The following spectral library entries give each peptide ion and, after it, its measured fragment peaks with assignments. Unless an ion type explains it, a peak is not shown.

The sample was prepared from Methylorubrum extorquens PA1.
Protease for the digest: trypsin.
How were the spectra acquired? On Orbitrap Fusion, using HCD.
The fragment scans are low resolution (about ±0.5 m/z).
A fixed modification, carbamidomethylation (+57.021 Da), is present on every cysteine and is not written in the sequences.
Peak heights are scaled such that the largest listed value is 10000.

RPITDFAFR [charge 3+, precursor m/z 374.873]
120.1, 10000 (immonium F)
158.1, 1741 (y(1)-17)
175.2, 6147 (y(1))
254.1, 3713 (b(2))
304.2, 786 (y(2)-18)
305.2, 1906 (y(2)-17)
322.2, 5303 (y(2))
339.3, 875 (a(3))
367.2, 5425 (b(3))
368.1, 702 (b(3) iso1)
393.2, 5996 (y(3))
394.3, 1602 (y(3) iso1)
450.3, 795 (b(4)-18)
468.3, 863 (b(4))
540.3, 3823 (y(4))
583.3, 5137 (b(5))
655.4, 1332 (y(5))
730.5, 591 (b(6))
Certainty: 99%

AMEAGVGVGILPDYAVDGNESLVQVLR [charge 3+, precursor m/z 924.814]
136.2, 2664 (immonium Y)
175.1, 5327 (y(1))
288.1, 3218 (y(2))
387.3, 5327 (y(3))
515.3, 10000 (y(4))
516.4, 1591 (y(4) iso1)
559.3, 3477 (b(6))
614.4, 7568 (y(5))
615.5, 1848 (y(5) iso1)
616.3, 3491 (b(7))
727.6, 1646 (y(6))
772.5, 1675 (b(9) or b(16)^2)
814.7, 9160 (y(7))
815.6, 2583 (y(7) iso1)
885.6, 2256 (b(10))
888.0, 4465 (y(16)^2)
915.9, 2200 (b(19)^2)
943.6, 2583 (y(8))
944.8, 4829 (y(17)^2)
998.7, 3911 (b(11))
1114.6, 6416 (y(10))
1211.8, 2081 (y(11)-18)
1229.7, 2163 (y(11))
Certainty: 99%

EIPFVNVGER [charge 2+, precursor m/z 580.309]
175.1, 428 (y(1))
215.1, 4248 (a(2))
225.1, 359 (b(2)-18)
243.1, 519 (b(2))
344.2, 967 (y(3)-17)
361.2, 1156 (y(3))
459.3, 10000 (y(8)^2 or a(4))
557.3, 312 (y(5)-17)
574.3, 3206 (y(5))
575.4, 542 (y(5) iso1)
673.4, 3748 (y(6))
674.4, 871 (y(6) iso1)
820.6, 2020 (y(7))
821.6, 609 (y(7) iso1)
917.6, 2886 (y(8))
918.5, 702 (y(8) iso1)
Certainty: 99%

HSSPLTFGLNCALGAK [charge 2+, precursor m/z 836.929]
147.2, 2292 (y(1))
197.2, 2017 (a(2))
207.2, 2440 (b(2)-18)
225.1, 10000 (b(2))
257.1, 1953 (y(3)-18)
275.1, 3282 (y(3))
294.1, 3686 (b(3)-18)
312.1, 4037 (b(3))
605.3, 1440 (b(6)-18)
827.8, 2826 (p-18^2)
903.6, 3598 (y(9))
1050.6, 2408 (y(10))
1051.7, 1260 (y(10) iso1)
1151.7, 2103 (y(11))
1361.7, 3896 (y(13))
1448.8, 1771 (y(14))
Certainty: 99%

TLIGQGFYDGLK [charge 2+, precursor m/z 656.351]
120.2, 228 (immonium F)
129.2, 317 (y(1)-18)
130.1, 330 (y(1)-17)
136.2, 252 (immonium Y)
147.2, 617 (y(1))
187.1, 10000 (a(2))
215.1, 9561 (b(2))
317.1, 1376 (y(3))
328.2, 695 (b(3))
357.2, 628 (a(4))
385.2, 348 (b(4))
400.3, 321 (y(7)^2)
432.2, 804 (y(4))
549.3, 848 (y(10)^2)
595.3, 1292 (y(5))
596.3, 309 (y(5) iso1)
742.5, 913 (y(6))
743.7, 340 (y(6) iso1)
799.5, 3687 (y(7))
800.4, 824 (y(7) iso1)
909.6, 237 (y(8)-18)
910.6, 760 (y(8)-17)
927.6, 874 (y(8))
966.6, 260 (y(9)-18)
984.5, 7383 (y(9))
985.6, 2871 (y(9) iso1)
1079.6, 370 (y(10)-18)
1097.6, 3264 (y(10))
1098.6, 911 (y(10) iso1)
Certainty: 99%